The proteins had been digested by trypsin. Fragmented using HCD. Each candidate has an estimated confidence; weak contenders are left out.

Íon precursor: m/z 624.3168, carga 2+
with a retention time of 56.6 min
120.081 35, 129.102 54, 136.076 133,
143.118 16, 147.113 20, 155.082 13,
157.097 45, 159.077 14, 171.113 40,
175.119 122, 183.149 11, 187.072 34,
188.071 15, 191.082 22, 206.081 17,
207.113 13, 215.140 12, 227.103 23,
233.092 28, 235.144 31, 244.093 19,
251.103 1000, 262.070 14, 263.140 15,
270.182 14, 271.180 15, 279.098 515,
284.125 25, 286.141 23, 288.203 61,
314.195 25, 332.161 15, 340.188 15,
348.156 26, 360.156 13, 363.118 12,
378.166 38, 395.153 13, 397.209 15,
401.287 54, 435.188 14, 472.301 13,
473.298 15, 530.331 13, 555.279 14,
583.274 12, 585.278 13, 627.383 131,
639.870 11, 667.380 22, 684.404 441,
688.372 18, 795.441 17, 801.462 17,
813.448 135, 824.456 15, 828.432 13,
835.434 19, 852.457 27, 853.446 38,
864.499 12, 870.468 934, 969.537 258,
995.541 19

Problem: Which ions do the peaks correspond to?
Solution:
y1 +R 175.119
y2 +L 288.203
y3 +I 401.287
y4 +E 530.331
y5 +P 627.383
y5++ 314.195
y6 +G 684.404
y7 +E 813.448
y8 +G 870.468
y9 +V 969.537
b2 +DY 279.098
b3 +V 378.166
b4 +G 435.188
y6-NH3 667.380
y7-H2O 795.441
y8-H2O 852.457
y8-NH3 853.446
b3-H2O 360.156
a2 251.103
int. VG-CO 129.102
int. GP 155.082
int. VG 157.097
int. GE-CO 159.077
int. GE 187.072
int. PE 227.103
int. YV-CO 235.144
int. GEG 244.093
int. YV 263.140
int. EGP 284.125
int. VGE 286.141
int. PEI 340.188
int. GPEI 397.209
imm(Y) 136.076

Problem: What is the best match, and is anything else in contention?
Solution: DYVGEGPEILR (prob. 0.99)

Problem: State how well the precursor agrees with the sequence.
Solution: Calc. m/z 624.3170, error -0.3 ppm.

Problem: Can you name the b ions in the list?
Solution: b2, b3 and b4.

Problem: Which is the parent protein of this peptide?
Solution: Ribulose bisphosphate carboxylase large chain (rbcL, A0A0R6M8Y2, Undaria pinnatifida), residues 439 to 449; it is shared, with other genes numbering 4.

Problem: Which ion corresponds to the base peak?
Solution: The peak at m/z 251.103 belongs to a2, i.e. the first 2 residues (DY), charge 1+, minus CO.